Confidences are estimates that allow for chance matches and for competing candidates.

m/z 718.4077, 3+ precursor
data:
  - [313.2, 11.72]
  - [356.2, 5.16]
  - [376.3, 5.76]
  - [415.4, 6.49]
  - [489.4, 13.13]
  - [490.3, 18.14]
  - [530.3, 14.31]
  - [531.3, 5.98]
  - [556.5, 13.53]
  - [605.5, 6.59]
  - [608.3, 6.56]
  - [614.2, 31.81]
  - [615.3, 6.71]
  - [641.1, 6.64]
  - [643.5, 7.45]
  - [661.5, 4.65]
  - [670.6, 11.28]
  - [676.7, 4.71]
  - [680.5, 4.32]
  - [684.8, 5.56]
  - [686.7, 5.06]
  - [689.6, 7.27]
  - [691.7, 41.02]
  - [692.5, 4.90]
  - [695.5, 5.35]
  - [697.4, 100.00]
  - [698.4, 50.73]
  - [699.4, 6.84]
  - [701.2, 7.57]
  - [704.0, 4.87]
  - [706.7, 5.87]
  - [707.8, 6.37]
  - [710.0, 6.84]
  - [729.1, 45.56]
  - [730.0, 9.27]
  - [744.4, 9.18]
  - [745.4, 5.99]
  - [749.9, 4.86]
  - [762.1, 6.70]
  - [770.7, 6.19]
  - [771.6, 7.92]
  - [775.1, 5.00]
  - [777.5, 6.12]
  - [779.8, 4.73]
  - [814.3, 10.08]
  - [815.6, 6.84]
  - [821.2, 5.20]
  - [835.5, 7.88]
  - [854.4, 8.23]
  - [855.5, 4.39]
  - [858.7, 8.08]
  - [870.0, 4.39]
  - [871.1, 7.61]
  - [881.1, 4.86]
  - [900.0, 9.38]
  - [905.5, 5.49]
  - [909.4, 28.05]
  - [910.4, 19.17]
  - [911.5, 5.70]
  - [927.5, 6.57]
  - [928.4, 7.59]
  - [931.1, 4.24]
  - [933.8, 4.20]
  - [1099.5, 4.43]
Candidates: {"(ac)-AELEEVTLDGK(tmt)PLQALR": 0.99}
Calculated monoisotopic mass: 2152.1942 Da
Error: +3.3 ppm
Share of listed intensity explained: 48%
Protein: Apoptotic chromatin condensation inducer in the nucleus (Acin1, Q9JIX8)
Taxon: Mus musculus
Identified fragments: 356.2 [b3+]; 556.5 [y8++]; 614.2 [b5+ or y9++]; 670.6 [y10++]; 697.4 [y6+]; 698.4 [y6+ 13C]; 729.1 [b11++]; 777.5 [b12++]; 814.3 [b7+]; 900.0 [y14++]; 909.4 [b8-H2O+]; 910.4 [b8-H2O+ 13C]; 927.5 [b8+]; 1099.5 [b10+]

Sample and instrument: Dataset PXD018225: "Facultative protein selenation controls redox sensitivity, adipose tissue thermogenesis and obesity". Sampled organism(s): Mus musculus. Cleavage enzyme: trypsin. Spectra from LTQ Orbitrap Velos, fragmentation method CID. Fragment masses are of low resolution, good to about 0.5 m/z.